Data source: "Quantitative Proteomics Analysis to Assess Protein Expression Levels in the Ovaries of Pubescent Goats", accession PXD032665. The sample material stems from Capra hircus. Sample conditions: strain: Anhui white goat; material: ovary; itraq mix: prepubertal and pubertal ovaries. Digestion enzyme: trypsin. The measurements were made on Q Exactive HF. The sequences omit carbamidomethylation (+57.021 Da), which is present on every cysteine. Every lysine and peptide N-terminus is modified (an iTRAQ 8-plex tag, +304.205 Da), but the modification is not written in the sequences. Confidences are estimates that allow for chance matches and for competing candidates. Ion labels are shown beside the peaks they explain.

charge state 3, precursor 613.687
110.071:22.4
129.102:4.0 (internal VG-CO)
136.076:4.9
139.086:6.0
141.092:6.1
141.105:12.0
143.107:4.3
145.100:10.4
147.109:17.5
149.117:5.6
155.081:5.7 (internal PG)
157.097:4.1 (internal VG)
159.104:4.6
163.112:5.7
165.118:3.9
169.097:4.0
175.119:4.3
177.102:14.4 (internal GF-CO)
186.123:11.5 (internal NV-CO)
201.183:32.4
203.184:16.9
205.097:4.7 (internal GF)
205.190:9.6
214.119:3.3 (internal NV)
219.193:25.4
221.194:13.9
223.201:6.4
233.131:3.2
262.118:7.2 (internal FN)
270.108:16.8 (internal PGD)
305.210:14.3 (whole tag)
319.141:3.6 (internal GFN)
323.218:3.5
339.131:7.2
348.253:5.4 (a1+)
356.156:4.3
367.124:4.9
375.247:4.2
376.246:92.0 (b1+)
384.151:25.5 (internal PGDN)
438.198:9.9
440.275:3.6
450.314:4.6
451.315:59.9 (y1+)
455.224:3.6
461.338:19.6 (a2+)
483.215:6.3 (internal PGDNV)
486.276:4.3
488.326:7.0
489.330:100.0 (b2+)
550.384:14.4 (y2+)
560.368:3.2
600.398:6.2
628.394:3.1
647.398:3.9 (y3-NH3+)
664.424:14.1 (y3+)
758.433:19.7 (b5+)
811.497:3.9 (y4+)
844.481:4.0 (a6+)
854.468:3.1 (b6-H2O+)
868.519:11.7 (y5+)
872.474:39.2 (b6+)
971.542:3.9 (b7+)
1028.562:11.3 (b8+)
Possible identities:
#1 ALPGDNVGFNVK (99%)
Chemical formula: C69[13C]14H135N21[15N]2O23; Theoretical neutral mass: 1838.0512 Da; Backbone bonds with an ion: 9 of 11; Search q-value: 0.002; Measured neutral mass: 1838.039 Da; Termini: one end was not made by the enzyme; Residues the ladder does not order: P3-D5